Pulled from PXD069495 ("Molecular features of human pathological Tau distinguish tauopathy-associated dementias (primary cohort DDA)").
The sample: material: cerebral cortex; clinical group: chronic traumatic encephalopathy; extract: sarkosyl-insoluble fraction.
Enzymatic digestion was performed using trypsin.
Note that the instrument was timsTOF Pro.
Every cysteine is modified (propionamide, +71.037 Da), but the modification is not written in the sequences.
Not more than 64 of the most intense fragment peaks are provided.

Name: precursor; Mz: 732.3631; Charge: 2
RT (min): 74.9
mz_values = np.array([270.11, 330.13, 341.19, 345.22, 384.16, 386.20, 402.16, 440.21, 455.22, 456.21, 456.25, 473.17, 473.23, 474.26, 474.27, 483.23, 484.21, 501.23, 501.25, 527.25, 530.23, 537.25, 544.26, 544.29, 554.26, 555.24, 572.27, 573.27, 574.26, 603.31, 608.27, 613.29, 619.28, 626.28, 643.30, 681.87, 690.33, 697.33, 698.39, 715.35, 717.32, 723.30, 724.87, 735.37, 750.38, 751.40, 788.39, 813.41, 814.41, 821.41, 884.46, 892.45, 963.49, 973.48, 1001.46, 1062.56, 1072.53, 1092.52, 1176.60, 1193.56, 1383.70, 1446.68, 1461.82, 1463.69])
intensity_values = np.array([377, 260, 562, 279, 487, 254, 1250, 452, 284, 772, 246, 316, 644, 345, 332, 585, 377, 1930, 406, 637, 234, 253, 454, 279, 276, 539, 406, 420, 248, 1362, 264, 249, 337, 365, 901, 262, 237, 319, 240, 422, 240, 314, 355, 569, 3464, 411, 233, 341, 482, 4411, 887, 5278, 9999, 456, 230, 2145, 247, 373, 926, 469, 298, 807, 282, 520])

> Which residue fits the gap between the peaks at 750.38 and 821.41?
The spacing comes out at 71.03. That corresponds to alanine (A), residue mass 71.04.

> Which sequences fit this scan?
DATNVAAAFEEAVR
Reliability: 99%
Also possible: none in contention

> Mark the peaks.
* 345.22 = y3
* 474.27 = y4
* 603.31 = y5
* 750.38 = y6
* 821.41 = y7
* 892.45 = y8
* 963.49 = y9
* 1062.56 = y10
* 1176.60 = y11
* 402.16 = b4
* 501.23 = b5
* 572.27 = b6
* 643.30 = b7
* 456.25 = y4-H2O
* 555.24 = b6-NH3
* 626.28 = b7-NH3
* 473.23 = a5
* 330.13 = internal-EEA
* 386.20 = internal-ATNV

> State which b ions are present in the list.
b4, b5, b6 and b7.